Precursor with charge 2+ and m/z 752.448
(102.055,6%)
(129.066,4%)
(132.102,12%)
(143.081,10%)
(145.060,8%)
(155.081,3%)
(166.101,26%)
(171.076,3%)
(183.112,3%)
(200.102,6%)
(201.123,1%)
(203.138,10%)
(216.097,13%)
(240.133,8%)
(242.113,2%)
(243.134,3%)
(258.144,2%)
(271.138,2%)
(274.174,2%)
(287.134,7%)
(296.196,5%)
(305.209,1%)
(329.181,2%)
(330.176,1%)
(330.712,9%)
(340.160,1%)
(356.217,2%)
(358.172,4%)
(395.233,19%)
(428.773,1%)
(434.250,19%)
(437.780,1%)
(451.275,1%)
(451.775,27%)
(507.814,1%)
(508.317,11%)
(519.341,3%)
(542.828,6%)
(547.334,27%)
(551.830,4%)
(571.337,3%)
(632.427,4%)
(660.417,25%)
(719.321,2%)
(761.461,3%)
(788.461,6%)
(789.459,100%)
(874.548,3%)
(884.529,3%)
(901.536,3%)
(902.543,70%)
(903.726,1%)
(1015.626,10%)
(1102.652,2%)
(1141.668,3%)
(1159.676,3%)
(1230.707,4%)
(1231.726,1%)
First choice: (itraq8)-ELIEIISGAAAL [99%]
Share of listed intensity explained: 72%
Bond coverage: 11 of 11
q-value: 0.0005
Neutral mass: 1502.881 Da
Residues the ladder does not order: none
Annotation:
ion	m/z
imm. E	102.055
internal GA	129.066
y1+	132.102
internal AA	143.081
internal SG	145.060
internal IS-H2O	183.112
internal GAA	200.102
internal IS	201.123
y2+	203.138
internal SGA	216.097
internal ISG-H2O	240.133
internal ISG	258.144
internal GAAA	271.138
y3+	274.174
internal SGAA	287.134
cleaved tag	305.209
internal ISGA	329.181
internal LIE	356.217
b1+	434.250
a2+	519.341
b2+	547.334
a3+	632.427
b3+	660.417
a4+	761.461
b4+	789.459
a5+	874.548
b5-H2O+	884.529
b5+	902.543
b6+	1015.626
b7+	1102.652
b8-H2O+	1141.668
b8+	1159.676
b9+	1230.707

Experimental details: Proteolysis was carried out with trypsin. Instrument for these spectra: Q Exactive.